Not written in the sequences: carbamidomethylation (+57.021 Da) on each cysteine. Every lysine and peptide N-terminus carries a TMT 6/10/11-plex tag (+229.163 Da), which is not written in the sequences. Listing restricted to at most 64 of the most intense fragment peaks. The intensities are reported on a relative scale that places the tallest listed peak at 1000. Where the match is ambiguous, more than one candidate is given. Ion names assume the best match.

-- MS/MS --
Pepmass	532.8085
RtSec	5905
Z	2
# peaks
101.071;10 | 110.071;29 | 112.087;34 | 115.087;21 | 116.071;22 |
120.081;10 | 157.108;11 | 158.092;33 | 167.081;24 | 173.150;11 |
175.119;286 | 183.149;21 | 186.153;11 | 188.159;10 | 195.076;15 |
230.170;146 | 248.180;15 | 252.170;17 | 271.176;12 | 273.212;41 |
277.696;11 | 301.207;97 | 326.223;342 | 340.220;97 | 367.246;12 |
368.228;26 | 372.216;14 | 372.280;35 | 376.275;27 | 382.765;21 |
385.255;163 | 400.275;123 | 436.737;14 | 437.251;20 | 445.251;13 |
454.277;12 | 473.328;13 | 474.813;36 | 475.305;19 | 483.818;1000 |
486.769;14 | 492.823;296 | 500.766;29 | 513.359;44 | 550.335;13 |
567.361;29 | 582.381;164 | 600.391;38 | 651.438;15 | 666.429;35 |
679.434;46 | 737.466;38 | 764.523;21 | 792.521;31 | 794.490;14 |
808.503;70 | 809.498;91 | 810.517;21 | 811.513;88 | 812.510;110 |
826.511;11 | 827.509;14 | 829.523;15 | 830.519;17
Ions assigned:
483.818 parent-H3PO4^2
175.119 y1
582.381 b4-H3PO4
385.255 y3
230.170 tag ion
400.275 b2
301.207 b1
679.434 b5-H3PO4
513.359 b3
273.212 a1
372.280 a2
666.429 y6-H3PO4
112.087 immonium R-NH3
158.092 y1-NH3
792.521 b6-H3PO4
567.361 y5-H3PO4
368.228 y3-NH3
271.176 y2-NH3
454.277 y4-H3PO4
367.246 y3-H2O
157.108 y1-H2O
Putative IDs:
* AVLS(+79.97)PIR [99%]
Modified residues: phosphorylation on S4 | Molecular formula: C42[13C]4H83N11[15N]O14P | Explained intensity: 58% | Bonds covered: 5 of 6 | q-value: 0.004 | Precursor neutral mass: 1063.602 Da | Order not fixed by the main ion series: P5-I6

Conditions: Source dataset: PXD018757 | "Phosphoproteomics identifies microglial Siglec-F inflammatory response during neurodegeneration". The material is from Mus musculus. Sample details: method: TMT labelled, phosphopeptide enrichment, LC-MS/MS. Proteolysis was carried out with trypsin. The fragmentation method was HCD.